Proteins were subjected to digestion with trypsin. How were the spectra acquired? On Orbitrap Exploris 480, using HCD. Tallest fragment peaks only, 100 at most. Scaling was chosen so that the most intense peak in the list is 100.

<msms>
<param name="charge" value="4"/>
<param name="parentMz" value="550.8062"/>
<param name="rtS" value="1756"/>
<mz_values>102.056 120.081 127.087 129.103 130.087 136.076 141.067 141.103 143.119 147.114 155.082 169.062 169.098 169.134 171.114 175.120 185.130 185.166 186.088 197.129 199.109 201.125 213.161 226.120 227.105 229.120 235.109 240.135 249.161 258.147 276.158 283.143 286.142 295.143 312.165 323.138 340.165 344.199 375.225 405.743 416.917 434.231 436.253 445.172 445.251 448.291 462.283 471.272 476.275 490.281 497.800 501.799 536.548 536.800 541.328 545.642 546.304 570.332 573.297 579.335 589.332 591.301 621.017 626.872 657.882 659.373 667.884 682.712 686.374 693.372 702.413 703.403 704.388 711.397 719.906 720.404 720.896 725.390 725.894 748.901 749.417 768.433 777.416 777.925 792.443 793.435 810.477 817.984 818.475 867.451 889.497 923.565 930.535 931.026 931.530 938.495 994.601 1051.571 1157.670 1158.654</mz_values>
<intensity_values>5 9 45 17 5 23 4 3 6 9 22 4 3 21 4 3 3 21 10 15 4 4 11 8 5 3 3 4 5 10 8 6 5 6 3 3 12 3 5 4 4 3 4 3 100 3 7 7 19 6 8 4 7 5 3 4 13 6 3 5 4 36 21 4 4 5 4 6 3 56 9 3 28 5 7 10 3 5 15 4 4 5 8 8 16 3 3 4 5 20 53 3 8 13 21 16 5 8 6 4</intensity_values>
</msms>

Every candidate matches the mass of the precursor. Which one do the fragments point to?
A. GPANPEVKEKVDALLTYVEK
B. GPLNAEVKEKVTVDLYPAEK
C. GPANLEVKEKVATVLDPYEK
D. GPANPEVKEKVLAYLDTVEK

D, which is GPANPEVKEKVLAYLDTVEK. Tally of matched b and y ions: 15 for A, 6 for B, 9 for C and 22 for D.

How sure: 0.99
Assigned peaks: y1 (147.114) | y2 (276.158) | y3 (375.225) | y4 (476.275) | y5 (591.301) | y6 (704.388) | y7 (867.451) | y7++ (434.231) | y8 (938.495) | y9 (1051.571) | y13++ (768.433) | y14++ (817.984) | y14+++ (545.642) | y16++ (931.026) | y16+++ (621.017) | y18+++ (682.712) | y19++++ (536.548) | b2 (155.082) | b3 (226.120) | b4 (340.165) | b8 (793.435) | b13+++ (445.251) | b14++ (748.901) | y1-H2O (129.103) | y1-NH3 (130.087) | y2-H2O (258.147) | y5-H2O (573.297) | y6-H2O (686.374) | b4-NH3 (323.138) | a2 (127.087) | p-H2O++++ (546.304) | int(PA-CO) (141.103) | int(PA) (169.098) | int(LA) (185.130) | int(VL-CO) (185.166) | int(AN) (186.088) | int(PE-CO) (199.109) | int(TV) (201.125) | int(VL) (213.161) | int(PE) (227.105) | int(EV) (229.120) | int(AY) (235.109) | int(PAN) (283.143) | E immonium (102.056) | Y immonium (136.076) | y19++++ 13C (536.800) | y16++ 13C (931.530)
Another precursor seems to contribute: GLDILNQISK, charge 2, m/z 550.82; its peaks: b2 (171.114) | b3 (286.142) | y5 (589.332) | y6 (702.413) | y8 (930.535)